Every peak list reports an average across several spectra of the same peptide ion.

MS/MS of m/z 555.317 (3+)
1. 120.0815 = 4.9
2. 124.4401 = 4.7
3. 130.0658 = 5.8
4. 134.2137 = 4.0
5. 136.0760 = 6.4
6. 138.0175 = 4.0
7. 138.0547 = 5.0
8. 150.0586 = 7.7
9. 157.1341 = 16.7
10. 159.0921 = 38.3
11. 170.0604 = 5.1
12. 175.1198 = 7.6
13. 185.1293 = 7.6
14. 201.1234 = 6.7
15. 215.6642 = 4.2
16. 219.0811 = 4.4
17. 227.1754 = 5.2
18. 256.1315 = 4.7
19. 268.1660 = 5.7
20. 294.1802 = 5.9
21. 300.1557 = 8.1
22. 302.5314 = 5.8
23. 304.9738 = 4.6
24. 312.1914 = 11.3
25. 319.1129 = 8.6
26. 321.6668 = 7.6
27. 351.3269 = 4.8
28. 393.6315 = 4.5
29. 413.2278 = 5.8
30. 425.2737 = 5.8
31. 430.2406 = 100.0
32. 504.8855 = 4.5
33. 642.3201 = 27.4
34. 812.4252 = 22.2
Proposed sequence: AIDLLNLVGIPDPASR
Confidence: 0.90
Modifications: none
Elemental formula: C74H126N20O23
Calculated monoisotopic mass: 1662.9305 Da
Explained intensity: 57%
Backbone bonds with an ion: 6 of 15
Fragment assignments: [(157.13, "a2"), (175.12, "y1"), (185.13, "b2"), (227.18, "int. LL"), (256.13, "int. PAS"), (268.17, "int. GIP"), (300.16, "b3"), (321.67, "y6(2+)"), (430.24, "y4"), (642.32, "y6"), (812.43, "y8")]

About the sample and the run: The sample derives from Escherichia coli. Fragmentation type: HCD.